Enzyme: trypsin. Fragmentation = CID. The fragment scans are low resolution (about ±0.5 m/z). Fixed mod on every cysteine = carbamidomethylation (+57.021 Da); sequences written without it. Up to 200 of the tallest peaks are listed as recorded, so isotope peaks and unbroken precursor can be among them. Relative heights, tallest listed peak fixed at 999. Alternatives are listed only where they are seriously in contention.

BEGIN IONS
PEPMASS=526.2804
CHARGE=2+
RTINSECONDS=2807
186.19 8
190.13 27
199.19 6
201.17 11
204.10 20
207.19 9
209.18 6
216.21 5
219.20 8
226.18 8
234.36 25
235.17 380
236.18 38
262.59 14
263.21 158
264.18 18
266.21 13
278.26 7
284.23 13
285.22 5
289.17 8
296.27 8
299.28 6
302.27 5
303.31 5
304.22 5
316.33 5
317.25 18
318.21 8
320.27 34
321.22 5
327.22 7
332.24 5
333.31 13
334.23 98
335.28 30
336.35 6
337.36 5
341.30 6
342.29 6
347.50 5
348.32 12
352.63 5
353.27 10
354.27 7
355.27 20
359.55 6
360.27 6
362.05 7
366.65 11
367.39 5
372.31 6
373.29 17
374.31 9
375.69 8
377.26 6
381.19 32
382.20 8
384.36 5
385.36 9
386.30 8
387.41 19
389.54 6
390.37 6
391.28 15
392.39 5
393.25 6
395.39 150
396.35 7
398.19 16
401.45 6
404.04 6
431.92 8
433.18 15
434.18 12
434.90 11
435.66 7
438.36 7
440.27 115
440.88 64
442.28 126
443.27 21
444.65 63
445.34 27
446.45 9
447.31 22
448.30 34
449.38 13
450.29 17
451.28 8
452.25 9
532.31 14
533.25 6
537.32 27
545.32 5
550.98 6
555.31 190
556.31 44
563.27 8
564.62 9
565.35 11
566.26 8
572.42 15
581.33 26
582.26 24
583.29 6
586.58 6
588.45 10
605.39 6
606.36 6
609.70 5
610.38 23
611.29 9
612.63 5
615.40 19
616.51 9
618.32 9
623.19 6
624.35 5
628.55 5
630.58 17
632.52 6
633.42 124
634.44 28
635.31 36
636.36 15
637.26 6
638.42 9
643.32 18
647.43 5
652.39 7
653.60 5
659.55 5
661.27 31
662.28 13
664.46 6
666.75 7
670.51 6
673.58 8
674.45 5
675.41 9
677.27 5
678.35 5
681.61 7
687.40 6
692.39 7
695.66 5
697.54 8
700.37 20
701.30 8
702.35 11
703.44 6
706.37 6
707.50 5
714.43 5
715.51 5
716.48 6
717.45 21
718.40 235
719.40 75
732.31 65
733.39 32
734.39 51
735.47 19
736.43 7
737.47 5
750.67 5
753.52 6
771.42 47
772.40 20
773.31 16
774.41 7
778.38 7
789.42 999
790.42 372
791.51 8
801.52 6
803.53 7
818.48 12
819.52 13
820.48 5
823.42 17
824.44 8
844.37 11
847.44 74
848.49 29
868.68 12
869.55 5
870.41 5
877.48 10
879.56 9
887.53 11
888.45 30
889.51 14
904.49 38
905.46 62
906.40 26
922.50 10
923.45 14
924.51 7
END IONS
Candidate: YVAYLSAHK 99%
Modifications: none | Formula: C50H74N12O13 | Calculated monoisotopic mass: 1050.5498 Da | Bonds covered: 5 of 8 | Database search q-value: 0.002 | Organism: Bdellovibrio bacteriovorus
Assigned peaks:
y7: 789.42
a2: 235.17
y7 13C: 790.42
y6: 718.40
y5: 555.31
b2: 263.21
y7^2: 395.39
y4: 442.28
b3: 334.23
y6 13C: 719.40
b8: 905.46
y7-H2O: 771.42
y5 13C: 556.31
y5-H2O: 537.32
b8 13C: 906.40
b5: 610.38
y4 13C: 443.27
y7-H2O 13C: 772.40
b5 13C: 611.29